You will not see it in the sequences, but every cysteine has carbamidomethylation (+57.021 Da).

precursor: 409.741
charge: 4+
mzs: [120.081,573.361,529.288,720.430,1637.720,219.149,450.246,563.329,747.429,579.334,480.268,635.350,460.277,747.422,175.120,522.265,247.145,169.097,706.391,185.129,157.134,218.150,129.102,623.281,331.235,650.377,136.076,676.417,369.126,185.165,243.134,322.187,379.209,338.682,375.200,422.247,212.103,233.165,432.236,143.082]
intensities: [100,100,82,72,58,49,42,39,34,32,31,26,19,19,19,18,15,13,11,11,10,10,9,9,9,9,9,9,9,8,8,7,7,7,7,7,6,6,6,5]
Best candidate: HGLAAILVNPAVAPHR
Certainty: 99%
PTMs: none | Explained intensity: 24% | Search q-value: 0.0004 | Precursor neutral mass: 1634.935 Da | Order not fixed by the main ion series: H1-A4, V8-N9, A13-H15
Peak annotations: y1 = 175.12, b4 = 379.21, b5-18 = 432.24, b5 = 450.25, y4 = 480.27, b6 = 563.33, y5 = 579.33, y6 = 650.38, b7 = 676.42, y7 = 747.43

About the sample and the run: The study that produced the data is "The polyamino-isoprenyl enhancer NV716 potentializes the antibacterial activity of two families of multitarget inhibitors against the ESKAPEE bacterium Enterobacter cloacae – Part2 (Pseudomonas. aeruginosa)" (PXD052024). Derived from Pseudomonas aeruginosa BWHPSA046. Sample conditions: strain: PAO1; material: total cell lysate; extract: streptavidin enrichment of desthiobiotin-clicked proteins. enzyme=trypsin. Instrument = Q Exactive Plus. Note that fragments of known charge are reported as if singly charged.